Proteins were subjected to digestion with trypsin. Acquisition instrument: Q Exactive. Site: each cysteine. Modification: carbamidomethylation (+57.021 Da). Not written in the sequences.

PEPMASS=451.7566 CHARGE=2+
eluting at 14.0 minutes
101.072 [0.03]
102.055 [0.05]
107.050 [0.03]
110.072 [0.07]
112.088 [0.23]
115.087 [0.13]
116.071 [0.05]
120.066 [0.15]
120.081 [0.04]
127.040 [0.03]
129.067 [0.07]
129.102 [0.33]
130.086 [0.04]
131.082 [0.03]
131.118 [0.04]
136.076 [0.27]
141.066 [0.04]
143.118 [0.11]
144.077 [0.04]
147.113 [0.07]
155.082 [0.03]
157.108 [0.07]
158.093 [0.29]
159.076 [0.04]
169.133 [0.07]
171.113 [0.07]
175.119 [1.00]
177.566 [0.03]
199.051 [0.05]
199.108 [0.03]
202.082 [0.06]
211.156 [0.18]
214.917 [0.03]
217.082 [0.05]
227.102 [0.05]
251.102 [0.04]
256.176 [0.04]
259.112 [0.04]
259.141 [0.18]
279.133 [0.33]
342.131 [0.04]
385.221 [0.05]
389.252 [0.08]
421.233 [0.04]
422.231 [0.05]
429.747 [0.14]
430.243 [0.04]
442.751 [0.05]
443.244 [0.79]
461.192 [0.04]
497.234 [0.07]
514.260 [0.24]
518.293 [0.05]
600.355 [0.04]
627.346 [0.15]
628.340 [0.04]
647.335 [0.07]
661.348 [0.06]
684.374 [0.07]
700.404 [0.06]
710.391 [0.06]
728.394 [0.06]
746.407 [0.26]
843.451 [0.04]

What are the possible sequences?
RVEELTR
Assignment confidence: 0.99
Alternatives: n/a

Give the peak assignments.
y1 +R (175.12); y3 +LT (389.25); y4 +E (518.29); y5 +E (647.34); y6 +V (746.41); b2 +RV (256.18); b3 +E (385.22); b4 +E (514.26); b5 +L (627.35); b6 +T (728.39); y1-H2O (157.11); y1-NH3 (158.09); y2-NH3 (259.14); b4-NH3 (497.23); b6-H2O (710.39); a6 (700.40); precursor-H2O²⁺ (442.75); precursor-NH3²⁺ (443.24); E immonium (102.06); R-NH3 immonium (112.09)

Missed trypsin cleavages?
1: after R1.